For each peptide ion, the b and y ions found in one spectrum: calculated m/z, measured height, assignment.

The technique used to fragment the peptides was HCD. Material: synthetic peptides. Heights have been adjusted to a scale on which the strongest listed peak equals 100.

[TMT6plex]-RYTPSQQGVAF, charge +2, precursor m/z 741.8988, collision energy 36
1) (166.086 15) "y1"
2) (237.123 12) "y2"
3) (386.271 5) "b1"
4) (417.737 4) "b5++"
5) (481.766 12) "b6++"
6) (545.796 37) "b7++"
7) (574.307 100) "b8++"
8) (623.841 24) "b9++"
9) (650.382 7) "b3"
10) (659.359 9) "b10++"
11) (834.467 7) "b5"
12) (962.526 17) "b6"
13) (1090.584 6) "b7"
14) (1147.606 29) "b8"
15) (1246.674 2) "b9"

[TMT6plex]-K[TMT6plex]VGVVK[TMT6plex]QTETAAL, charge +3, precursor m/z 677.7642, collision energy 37
1) (132.102 95) "y1"
2) (203.139 100) "y2"
3) (294.218 68) "b1++"
4) (343.752 42) "b2++"
5) (372.263 74) "b3++"
6) (421.797 95) "b4++"
7) (471.331 47) "b5++"
8) (649.960 58) "b6++"
9) (686.497 16) "b2"
10) (713.989 42) "b7++"
11) (743.518 16) "b3"
12) (764.513 21) "b8++"
13) (829.034 84) "b9++"
14) (842.586 21) "b4"
15) (879.558 58) "b10++"
16) (915.077 42) "b11++"
17) (941.655 16) "b5"
18) (950.595 11) "b12++"
19) (1090.631 11) "y8"
20) (1189.699 5) "y9"
21) (1345.789 5) "y11"

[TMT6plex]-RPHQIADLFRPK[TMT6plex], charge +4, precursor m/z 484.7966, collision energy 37
1) (193.639 1) "b1++"
2) (237.168 8) "y2++"
3) (310.695 10) "b3++"
4) (315.218 1) "y3++"
5) (349.868 1) "b7+++"
6) (374.724 9) "b4++"
7) (376.276 14) "y1"
8) (386.271 3) "b1"
9) (388.753 2) "y4++"
10) (431.266 5) "b5++"
11) (445.295 55) "y5++"
12) (466.785 6) "b6++"
13) (473.328 45) "y2"
14) (485.287 100) "y10+++"
15) (488.619 9) "b10+++"
16) (502.808 5) "y6++"
17) (517.638 2) "y11+++"
18) (520.970 1) "b11+++"
19) (524.298 87) "b7++"
20) (538.327 18) "y7++"
21) (580.841 20) "b8++"
22) (594.869 20) "y8++"
23) (620.383 2) "b3"
24) (654.375 6) "b9++"
25) (658.898 11) "y9++"
26) (727.427 1) "y10++"
27) (775.954 3) "y11++"
28) (1047.590 1) "b7"

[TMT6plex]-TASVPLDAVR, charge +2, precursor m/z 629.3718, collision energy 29
1) (175.119 32) "y1"
2) (331.218 20) "b1"
3) (345.224 100) "y3"
4) (402.255 14) "b2"
5) (489.287 12) "b3"
6) (588.355 56) "b4"
7) (670.388 20) "y6"
8) (769.457 4) "y7"
9) (798.492 4) "b6"
10) (856.489 16) "y8"
11) (913.519 80) "b7"
12) (927.526 26) "y9"
13) (984.556 18) "b8"
14) (1083.625 20) "b9"

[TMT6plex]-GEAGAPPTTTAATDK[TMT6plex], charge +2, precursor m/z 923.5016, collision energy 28
1) (287.192 2) "b1"
2) (376.276 49) "y1"
3) (416.234 12) "b2"
4) (487.271 10) "b3"
5) (491.303 5) "y2"
6) (544.293 11) "b4"
7) (592.350 6) "y3"
8) (615.330 100) "b5"
9) (616.340 51) "y10++"
10) (663.387 6) "y4"
11) (712.383 5) "b6"
12) (734.425 3) "y5"
13) (835.472 3) "y6"
14) (910.483 2) "b8"
15) (936.520 3) "y7"
16) (1011.531 2) "b9"
17) (1112.578 2) "b10"
18) (1134.620 4) "y9"
19) (1231.673 36) "y10"
20) (1254.653 2) "b12"
21) (1302.710 2) "y11"
22) (1359.732 3) "y12"
23) (1470.727 7) "b14"

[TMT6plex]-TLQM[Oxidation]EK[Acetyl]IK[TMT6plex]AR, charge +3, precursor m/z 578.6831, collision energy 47
1) (175.119 100) "y1"
2) (246.156 20) "y2"
3) (302.211 7) "y3++"
4) (331.218 87) "b1"
5) (358.753 9) "y4++"
6) (443.805 23) "y5++"
7) (444.302 76) "b2"
8) (508.327 12) "y6++"
9) (572.361 51) "b3"
10) (603.414 10) "y3"
11) (716.498 8) "y4"
12) (848.439 3) "b5"
13) (886.604 7) "y5"
14) (1015.646 6) "y6"

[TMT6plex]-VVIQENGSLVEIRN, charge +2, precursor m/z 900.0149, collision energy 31
1) (289.162 10) "y2"
2) (329.239 99) "b1"
3) (402.246 55) "y3"
4) (428.307 60) "b2"
5) (531.289 9) "y4"
6) (541.391 42) "b3"
7) (630.357 7) "y5"
8) (669.450 24) "b4"
9) (798.492 22) "b5"
10) (833.988 100) "b13++"
11) (887.495 15) "y8"
12) (912.535 9) "b6"
13) (1001.537 16) "y9"
14) (1056.589 12) "b8"
15) (1130.580 15) "y10"
16) (1169.673 11) "b9"
17) (1258.639 21) "y11"
18) (1371.723 17) "y12"
19) (1397.784 17) "b11"
20) (1470.791 19) "y13"

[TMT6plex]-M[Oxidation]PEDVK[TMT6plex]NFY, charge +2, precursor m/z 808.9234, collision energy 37
1) (182.081 2) "y1"
2) (329.150 2) "y2"
3) (377.206 34) "b1"
4) (587.831 3) "b6++"
5) (603.301 2) "b3"
6) (620.824 3) "y8++"
7) (644.852 4) "b7++"
8) (800.450 45) "y4"
9) (817.396 4) "b5"
10) (899.519 72) "y5"
11) (1014.546 23) "y6"
12) (1143.588 9) "y7"
13) (1240.641 100) "y8"

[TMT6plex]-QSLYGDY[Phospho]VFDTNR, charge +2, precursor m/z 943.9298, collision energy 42
1) (175.119 47) "y1"
2) (289.162 13) "y2"
3) (358.229 51) "b1"
4) (390.210 100) "y3"
5) (445.261 52) "b2"
6) (505.237 9) "y4"
7) (558.345 36) "b3"
8) (652.305 7) "y5"
9) (721.408 16) "b4"
10) (751.373 4) "y6"
11) (778.430 5) "b5"
12) (893.457 38) "b6"
13) (994.403 9) "y7"
14) (1136.486 10) "b7"
15) (1166.451 4) "y9"
16) (1329.515 3) "y10"